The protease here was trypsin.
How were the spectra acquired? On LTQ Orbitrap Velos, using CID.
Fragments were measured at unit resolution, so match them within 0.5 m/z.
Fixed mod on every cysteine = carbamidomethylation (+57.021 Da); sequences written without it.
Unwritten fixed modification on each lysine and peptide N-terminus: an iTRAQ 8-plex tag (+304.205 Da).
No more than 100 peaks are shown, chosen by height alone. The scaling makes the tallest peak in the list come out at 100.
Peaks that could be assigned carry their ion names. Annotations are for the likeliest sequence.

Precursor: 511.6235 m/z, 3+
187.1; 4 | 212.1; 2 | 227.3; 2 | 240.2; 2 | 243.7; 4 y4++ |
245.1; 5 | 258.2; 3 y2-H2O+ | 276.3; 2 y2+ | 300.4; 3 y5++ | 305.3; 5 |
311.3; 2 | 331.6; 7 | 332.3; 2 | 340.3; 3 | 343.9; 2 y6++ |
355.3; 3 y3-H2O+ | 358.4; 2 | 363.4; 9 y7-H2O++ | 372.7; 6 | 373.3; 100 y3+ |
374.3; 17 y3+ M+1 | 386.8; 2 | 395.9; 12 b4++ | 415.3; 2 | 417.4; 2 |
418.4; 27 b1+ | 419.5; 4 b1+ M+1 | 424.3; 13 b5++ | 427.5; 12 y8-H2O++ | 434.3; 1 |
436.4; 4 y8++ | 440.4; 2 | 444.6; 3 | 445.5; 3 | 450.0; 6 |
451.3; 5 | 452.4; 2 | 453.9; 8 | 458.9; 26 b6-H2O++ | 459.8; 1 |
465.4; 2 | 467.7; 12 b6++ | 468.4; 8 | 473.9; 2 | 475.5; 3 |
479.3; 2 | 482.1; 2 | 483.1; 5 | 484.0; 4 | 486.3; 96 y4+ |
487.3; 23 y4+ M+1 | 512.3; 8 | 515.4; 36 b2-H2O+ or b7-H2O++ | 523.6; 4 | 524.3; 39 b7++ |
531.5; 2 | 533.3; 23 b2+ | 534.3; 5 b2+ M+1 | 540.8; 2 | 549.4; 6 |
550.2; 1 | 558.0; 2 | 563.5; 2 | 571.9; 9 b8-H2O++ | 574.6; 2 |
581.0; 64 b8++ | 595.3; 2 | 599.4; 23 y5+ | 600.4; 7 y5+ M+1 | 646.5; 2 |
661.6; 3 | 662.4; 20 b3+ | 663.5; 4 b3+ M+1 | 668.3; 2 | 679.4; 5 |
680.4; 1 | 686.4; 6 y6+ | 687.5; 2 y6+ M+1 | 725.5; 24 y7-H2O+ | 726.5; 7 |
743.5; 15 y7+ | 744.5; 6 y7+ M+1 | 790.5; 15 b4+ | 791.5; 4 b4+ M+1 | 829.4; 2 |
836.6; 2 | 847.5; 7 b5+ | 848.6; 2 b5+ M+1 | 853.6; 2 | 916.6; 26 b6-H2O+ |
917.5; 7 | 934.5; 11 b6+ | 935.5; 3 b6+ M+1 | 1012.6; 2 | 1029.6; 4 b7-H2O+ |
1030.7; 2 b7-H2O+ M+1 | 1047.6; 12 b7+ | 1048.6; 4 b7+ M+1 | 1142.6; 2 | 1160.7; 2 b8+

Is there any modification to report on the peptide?
No reportable modification.

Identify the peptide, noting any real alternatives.
LDEQGSIIPTR
Confidence: 99%

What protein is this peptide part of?
Anaphase-promoting complex subunit 4 (Anapc4, A0ABK0LM14, Rattus norvegicus), residues 707 to 717.

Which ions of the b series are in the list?
b1, b2, b3, b4, b5, b6, b7 and b8.

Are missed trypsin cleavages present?
Missed sites: 0.